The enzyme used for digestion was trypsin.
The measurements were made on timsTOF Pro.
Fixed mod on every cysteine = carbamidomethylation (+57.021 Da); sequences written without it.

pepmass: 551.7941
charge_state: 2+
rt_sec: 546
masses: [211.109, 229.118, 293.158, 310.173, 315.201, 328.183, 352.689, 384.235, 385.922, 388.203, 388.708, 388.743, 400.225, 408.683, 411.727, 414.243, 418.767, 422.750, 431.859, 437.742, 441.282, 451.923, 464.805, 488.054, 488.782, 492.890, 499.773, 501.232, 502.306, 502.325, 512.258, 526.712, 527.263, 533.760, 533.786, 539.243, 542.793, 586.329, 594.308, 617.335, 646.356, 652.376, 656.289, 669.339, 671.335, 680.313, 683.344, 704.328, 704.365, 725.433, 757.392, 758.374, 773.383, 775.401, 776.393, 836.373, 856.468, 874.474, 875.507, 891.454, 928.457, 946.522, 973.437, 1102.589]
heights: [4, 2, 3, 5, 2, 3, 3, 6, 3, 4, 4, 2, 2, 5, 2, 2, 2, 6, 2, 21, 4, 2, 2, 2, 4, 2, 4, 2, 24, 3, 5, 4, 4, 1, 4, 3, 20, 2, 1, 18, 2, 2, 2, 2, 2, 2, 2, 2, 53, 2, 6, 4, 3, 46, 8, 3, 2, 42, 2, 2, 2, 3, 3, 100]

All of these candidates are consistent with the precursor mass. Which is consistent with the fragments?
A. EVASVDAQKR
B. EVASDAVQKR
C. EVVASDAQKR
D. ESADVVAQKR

EVVASDAQKR, candidate C. Matched b and y ions per candidate: 6 for A, 4 for B, 11 for C and 2 for D.

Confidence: 99%
Assigned peaks: [(211.109, "b2-18"), (229.118, "b2"), (310.173, "b3-18"), (328.183, "b3"), (352.689, "y6(2+)"), (388.203, "y7(2+)"), (414.243, "y3-17"), (437.742, "y8(2+)"), (502.306, "y4"), (542.793, "p-18(2+)"), (617.335, "y5"), (704.365, "y6"), (757.392, "y7-18"), (758.374, "y7-17"), (775.401, "y7"), (856.468, "y8-18"), (874.474, "y8"), (928.457, "b9")]